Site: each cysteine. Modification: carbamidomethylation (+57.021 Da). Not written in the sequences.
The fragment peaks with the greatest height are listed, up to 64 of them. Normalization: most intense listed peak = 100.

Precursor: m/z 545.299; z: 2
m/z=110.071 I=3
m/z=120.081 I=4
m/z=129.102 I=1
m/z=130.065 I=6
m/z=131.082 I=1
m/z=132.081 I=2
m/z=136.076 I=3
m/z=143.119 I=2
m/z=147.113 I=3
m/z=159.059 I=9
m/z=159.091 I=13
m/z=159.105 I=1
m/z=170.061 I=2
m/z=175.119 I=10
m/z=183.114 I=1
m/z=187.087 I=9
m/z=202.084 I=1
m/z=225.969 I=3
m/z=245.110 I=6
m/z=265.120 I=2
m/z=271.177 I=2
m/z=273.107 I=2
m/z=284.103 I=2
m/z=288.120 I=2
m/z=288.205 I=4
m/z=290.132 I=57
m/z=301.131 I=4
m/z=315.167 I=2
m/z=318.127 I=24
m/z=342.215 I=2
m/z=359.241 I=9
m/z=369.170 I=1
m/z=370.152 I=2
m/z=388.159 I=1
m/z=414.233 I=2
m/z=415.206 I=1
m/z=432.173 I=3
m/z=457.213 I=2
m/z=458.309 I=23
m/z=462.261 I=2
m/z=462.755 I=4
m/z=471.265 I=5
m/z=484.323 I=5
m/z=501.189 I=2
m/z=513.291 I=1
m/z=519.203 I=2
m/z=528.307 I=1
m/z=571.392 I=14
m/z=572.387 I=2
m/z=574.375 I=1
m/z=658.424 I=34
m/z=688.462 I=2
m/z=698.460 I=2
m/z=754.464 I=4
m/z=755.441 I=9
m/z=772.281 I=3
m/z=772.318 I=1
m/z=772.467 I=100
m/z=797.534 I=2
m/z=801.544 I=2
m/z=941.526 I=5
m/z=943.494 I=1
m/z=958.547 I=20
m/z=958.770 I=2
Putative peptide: MWNSIVALR
Confidence in the match: high
PTMs: none
Bond coverage: 8 of 8
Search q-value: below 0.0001
Protein: Kynurenine 3-monooxygenase (KMO, A0A2U9CD29)
Residues: 461-469
Taxon: Scophthalmus maximus
Residues whose order the peaks leave open: none
Peak identities: y7 = 772.467, a2 = 290.132, y6 = 658.424, b2 = 318.127, y4 = 458.309, y8 = 958.547, y5 = 571.392, imm(W) = 159.091, y1 = 175.119, y7-17 = 755.441, y3 = 359.241, y8-17 = 941.526, y8-17^2+ = 471.265, y2 = 288.205, int. WN = 301.131, y7-18 = 754.464, b3 = 432.173, b4 = 519.203, b4-18 = 501.189, int. NSI = 315.167, y3-17 = 342.215, int. NSIV = 414.233, int. WNS-18 = 370.152, y2-17 = 271.177, int. NS = 202.084, int. WNS = 388.159

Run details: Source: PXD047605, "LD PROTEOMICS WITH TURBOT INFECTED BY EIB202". The sample was prepared from Scophthalmus maximus. Protein digestion was performed with trypsin. Acquisition details: instrument Q Exactive HF, fragmentation HCD.